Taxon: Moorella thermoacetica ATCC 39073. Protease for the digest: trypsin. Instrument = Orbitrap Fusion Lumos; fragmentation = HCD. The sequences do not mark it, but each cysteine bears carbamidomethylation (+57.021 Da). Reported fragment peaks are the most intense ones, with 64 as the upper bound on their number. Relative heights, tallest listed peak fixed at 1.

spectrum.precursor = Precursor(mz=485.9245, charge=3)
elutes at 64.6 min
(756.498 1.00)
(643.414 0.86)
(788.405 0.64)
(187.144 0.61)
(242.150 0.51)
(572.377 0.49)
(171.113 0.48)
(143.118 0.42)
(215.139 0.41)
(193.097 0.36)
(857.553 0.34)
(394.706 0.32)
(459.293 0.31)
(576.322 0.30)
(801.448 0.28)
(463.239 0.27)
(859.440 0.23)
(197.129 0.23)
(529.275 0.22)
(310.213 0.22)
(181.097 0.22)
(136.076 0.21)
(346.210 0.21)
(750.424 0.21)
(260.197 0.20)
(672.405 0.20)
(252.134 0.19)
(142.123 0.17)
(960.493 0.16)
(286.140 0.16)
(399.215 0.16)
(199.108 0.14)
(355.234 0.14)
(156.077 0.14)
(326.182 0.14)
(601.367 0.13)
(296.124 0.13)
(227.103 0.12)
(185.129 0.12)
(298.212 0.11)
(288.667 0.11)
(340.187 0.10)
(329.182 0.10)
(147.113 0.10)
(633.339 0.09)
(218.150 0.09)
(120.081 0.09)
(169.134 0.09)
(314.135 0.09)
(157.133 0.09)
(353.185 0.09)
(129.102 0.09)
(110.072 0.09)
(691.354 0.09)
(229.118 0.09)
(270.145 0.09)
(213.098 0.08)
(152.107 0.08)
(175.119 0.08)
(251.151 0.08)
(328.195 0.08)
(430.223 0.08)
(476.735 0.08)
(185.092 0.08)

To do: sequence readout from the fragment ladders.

Precursor: m/z 485.9245; charge: 3+; neutral mass: 1454.752 Da.

Beginning at water plus a proton (19.018), read the y ions from the C-terminus:
y1 156.077: +137.059 = H
y2 213.098: +57.021 = G
y3 326.182: +113.084 = L/I
y4 463.239: +137.057 = H
y5 576.322: +113.083 = L/I
y6 691.354: +115.032 = D
y7 788.405: +97.051 = P
y8 859.440: +71.035 = A
y9 960.493: +101.053 = T
MH+ minus the last y ion: 495.27 = an unread stretch

Putting the steps together: [gap 495.27]TAPDLHLGH. This is not a full sequence. Read L as L or I.

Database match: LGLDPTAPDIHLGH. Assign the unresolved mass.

Gap 495.27 -> LGLDP (495.269)
Its calculated mass is 1454.752 Da, and the precursor gives 1454.752.

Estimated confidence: secure, 99%
Matched peaks:
H immonium 110.072
a2 143.118
y1 156.077
b2 171.113
y2 213.098
int(PTA-H2O) 252.134
int(PTA) 270.145
int(GLD) 286.140
y5^2+ 288.667
int(DPT-H2O) 296.124
int(DPT) 314.135
y3 326.182
y7^2+ 394.706
y8^2+ 430.223
y4 463.239
y10^2+ 529.275
y5 576.322
int(PDIHLG) 633.339
y6 691.354
y7 788.405
y8 859.440
y9 960.493